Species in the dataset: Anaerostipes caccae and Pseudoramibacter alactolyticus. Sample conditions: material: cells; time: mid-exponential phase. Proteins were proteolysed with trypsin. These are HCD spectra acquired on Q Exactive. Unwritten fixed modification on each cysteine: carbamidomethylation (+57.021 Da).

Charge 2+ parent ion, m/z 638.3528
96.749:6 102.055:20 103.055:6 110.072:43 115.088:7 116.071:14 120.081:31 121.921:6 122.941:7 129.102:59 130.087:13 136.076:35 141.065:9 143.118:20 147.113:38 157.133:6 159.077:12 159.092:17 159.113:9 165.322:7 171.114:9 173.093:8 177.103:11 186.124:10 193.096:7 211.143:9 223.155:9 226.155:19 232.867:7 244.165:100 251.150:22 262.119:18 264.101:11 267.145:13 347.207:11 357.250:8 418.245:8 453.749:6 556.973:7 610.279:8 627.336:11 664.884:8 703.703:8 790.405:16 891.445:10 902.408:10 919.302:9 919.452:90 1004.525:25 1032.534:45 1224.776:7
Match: RIEEVYEIPK - 99%
Theoretical neutral mass: 1274.6871 Da
Mass error: +3.1 ppm
Backbone bonds with an ion: 4 of 9
Source protein: Cytidylate kinase (ANACAC_01462, B0MD19)
Location: 157-166
Taxon: Anaerostipes caccae
Residues whose order the peaks leave open: R1-Y6
Fragment matches: imm E = 102.055, y1-H2O = 129.102, y1-NH3 = 130.087, imm Y = 136.076, y1 = 147.113, IP internal = 211.143, y2-H2O = 226.155, y2 = 244.165, y3 = 357.250, b6 = 790.405, b7 = 919.452, b8 = 1032.534